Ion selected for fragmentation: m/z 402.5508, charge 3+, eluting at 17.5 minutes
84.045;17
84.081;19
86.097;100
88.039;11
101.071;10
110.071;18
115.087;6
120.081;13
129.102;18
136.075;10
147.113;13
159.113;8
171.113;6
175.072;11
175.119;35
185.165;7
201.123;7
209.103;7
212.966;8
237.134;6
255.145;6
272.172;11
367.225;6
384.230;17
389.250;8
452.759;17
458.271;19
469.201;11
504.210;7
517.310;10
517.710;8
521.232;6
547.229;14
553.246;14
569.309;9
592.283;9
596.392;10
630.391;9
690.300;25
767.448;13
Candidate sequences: {"DSVHHLQTLR": "almost certain, 99%"}
Modifications: none | Elemental formula: C51H84N18O16 | Theoretical neutral mass: 1204.6313 Da | Matched intensity: 50% | Bond coverage: 6 of 9 | Measured neutral mass: 1204.631 Da | Order not fixed by the main ion series: D1-V3, T8-L9
Matched peaks: {"immonium Q-NH3": 84.05, "immonium L/I": 86.10, "a_1": 88.04, "immonium Q": 101.07, "immonium H": 110.07, "a_2": 175.07, "y_1": 175.12, "int VH": 237.13, "y_6²⁺": 384.23, "y_3": 389.25, "y_7²⁺": 452.76, "y_4": 517.31, "y_5": 630.39, "y_6": 767.45}

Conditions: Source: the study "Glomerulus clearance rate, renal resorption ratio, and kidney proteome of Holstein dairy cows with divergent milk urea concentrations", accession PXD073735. Derived from Bos taurus. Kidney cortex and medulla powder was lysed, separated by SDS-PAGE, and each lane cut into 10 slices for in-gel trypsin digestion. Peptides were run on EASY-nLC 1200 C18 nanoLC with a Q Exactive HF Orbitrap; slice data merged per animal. Sample details: strain: German Holstein; material: kidney cortex and medulla; medium: total mixed ration, 15% crude protein. The protease here was trypsin. Instrument for these spectra: Q Exactive HF.